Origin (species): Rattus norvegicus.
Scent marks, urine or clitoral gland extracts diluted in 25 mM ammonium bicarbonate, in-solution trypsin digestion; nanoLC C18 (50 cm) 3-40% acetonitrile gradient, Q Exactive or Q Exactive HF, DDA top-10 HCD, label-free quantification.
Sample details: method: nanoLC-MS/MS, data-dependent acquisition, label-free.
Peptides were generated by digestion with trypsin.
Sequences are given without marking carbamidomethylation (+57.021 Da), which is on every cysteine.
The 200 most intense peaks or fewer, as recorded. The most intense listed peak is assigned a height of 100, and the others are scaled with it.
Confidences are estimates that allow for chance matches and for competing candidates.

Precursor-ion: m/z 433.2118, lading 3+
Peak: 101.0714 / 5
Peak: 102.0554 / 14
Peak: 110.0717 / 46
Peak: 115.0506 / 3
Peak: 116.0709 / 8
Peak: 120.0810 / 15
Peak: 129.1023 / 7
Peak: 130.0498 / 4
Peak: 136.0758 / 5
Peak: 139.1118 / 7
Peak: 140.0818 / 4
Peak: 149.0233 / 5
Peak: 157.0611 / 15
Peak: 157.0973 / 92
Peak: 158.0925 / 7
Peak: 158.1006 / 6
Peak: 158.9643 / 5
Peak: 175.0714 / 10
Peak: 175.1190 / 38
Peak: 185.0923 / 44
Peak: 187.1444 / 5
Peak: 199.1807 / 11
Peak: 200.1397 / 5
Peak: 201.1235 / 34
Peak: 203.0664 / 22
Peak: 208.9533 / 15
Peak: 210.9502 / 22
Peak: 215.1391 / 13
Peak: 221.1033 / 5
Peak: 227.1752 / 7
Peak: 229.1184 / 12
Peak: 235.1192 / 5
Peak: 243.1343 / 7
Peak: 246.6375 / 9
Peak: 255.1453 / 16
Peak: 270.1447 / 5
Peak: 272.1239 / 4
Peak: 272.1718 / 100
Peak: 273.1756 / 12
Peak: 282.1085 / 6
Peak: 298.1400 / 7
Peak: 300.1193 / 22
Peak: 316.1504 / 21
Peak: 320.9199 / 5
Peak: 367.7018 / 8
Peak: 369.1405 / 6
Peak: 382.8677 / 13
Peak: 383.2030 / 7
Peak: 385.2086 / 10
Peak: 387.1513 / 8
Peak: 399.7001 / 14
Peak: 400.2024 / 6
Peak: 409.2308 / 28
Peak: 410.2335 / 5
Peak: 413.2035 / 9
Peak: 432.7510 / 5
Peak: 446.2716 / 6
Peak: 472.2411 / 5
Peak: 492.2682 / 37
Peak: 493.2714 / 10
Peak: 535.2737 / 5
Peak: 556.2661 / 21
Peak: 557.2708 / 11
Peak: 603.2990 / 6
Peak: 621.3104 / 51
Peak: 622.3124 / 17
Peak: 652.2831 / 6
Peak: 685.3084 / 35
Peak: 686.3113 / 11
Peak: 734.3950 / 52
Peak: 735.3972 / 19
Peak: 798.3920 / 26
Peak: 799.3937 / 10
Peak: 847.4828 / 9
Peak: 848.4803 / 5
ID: SPSDILEM(+15.99)HPR, confident
Modified residues: oxidation on M8
Theoretical neutral mass: 1296.6132 Da
Matched intensity: 82%
Backbone bonds with an ion: 9 of 10
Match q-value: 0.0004
Source protein: Selenoprotein I (Selenoi, B4F7D7)
Organism: Rattus norvegicus
Residues whose order the peaks leave open: S1-P2
Ions assigned:
102.0554 imm E
110.0717 imm H
157.0973 a2
158.0925 y1-NH3
158.1006 a2 13C
175.0714 int SD-CO
175.1190 y1
185.0923 b2
199.1807 int IL-CO
201.1235 int DI-CO
203.0664 int SD
215.1391 int LE-CO
227.1752 int IL
229.1184 int DI
235.1192 int HP
243.1343 int LE
255.1453 y2-NH3
272.1239 b3
272.1718 y2
273.1756 y2 13C
282.1085 int PSD-H2O
298.1400 int SDI-H2O
300.1193 int PSD
316.1504 int SDI
367.7018 y6-CH4SO^2+
369.1405 b4-H2O
387.1513 b4
399.7001 y6^2+
400.2024 y6^2+ 13C
409.2308 y3
410.2335 y3 13C
413.2035 int PSDI
492.2682 y4-CH4SO
493.2714 y4-CH4SO 13C
556.2661 y4
557.2708 y4 13C
621.3104 y5-CH4SO
622.3124 y5-CH4SO 13C
685.3084 y5
686.3113 y5 13C
734.3950 y6-CH4SO
735.3972 y6-CH4SO 13C
798.3920 y6
799.3937 y6 13C
847.4828 y7-CH4SO
848.4803 y7-CH4SO 13C